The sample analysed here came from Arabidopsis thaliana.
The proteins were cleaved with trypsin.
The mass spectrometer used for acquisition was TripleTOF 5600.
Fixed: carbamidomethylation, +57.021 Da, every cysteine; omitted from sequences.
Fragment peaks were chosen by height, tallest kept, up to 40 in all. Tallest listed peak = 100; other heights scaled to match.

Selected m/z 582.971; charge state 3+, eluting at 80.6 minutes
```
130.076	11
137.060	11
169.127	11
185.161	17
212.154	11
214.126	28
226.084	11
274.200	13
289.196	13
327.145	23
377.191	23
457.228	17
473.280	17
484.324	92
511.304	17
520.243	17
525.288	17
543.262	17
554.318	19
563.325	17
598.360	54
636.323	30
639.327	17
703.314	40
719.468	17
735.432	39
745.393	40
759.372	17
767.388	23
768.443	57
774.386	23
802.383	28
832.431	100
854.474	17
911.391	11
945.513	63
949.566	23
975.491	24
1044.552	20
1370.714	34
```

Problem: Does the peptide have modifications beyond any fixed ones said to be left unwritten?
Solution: Reportable modification: yes; oxidation on M10.

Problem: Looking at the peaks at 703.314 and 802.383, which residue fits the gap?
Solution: Measured gap 99.069 versus residue mass 99.068: a match to valine (V).

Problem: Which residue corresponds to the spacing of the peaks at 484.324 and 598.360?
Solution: Gap of 114.036 observed, consistent with residue mass 114.043 for asparagine (N).

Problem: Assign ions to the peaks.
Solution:
y4: 484.32
y5 +N: 598.36
y6 +M[Oxidation]: 745.39
y7 +S: 832.43
y8 +L: 945.51
y12: 1370.71
y13(2+) +Y: 767.39
b6: 703.31
b7 +V: 802.38

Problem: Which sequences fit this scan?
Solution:
1. VNYPNDVLSM[Oxidation]NPLVR (0.99)

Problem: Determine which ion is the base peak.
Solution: Identity of m/z 832.431: y7 - the last 7 residues (SMNPLVR), charge 1+.

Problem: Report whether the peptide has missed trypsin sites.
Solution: None.

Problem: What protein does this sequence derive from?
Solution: Indole-3-acetaldehyde oxidase (AT9943_LOCUS12657, A0A7G2ESF9), residues 178 to 192 (other genes whose proteins hold it: 4).

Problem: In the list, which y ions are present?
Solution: y4, y5, y6, y7, y8, y12 and y13.